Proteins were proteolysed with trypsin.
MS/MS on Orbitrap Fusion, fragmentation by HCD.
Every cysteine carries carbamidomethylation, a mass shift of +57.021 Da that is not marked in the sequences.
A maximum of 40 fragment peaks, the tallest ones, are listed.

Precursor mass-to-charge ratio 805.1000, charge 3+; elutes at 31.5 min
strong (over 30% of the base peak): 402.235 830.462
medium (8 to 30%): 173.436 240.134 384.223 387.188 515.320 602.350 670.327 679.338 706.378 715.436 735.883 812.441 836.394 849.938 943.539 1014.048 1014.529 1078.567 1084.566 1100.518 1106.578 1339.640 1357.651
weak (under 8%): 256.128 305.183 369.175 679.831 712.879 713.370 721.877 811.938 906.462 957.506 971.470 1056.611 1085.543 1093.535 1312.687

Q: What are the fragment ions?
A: y3 +GTK 305.18, y4 +P 402.24, y5 +L 515.32, y6 +S 602.35, y7 +I 715.44, y8 +D 830.46, y9 +I 943.54, y10 +I 1056.61, y17^2 957.51, y18^2 +L 1014.05, y19^2 +E 1078.57, b3 +EKE 387.19, b11 1357.65, b11^2 679.34, b12^2 +I 735.88, b14^2 +ID 849.94, b15^2 +I 906.46, y4-H2O 384.22, y8-H2O 812.44, b2-H2O 240.13, b3-H2O 369.18, b11-H2O 1339.64, b11-H2O^2 670.33, PGT internal 256.13

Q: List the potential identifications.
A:
* EKELNERLESEIIDISLPGTK | 99%

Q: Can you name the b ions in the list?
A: b3, b11, b12, b14 and b15.

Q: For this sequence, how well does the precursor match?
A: The calculated value is m/z 805.0989, and the resulting error is +1.4 ppm.

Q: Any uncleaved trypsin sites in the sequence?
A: Yes; the enzyme missed 2, after K2 and R7.

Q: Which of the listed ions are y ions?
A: y3, y4, y5, y6, y7, y8, y9, y10, y17, y18 and y19.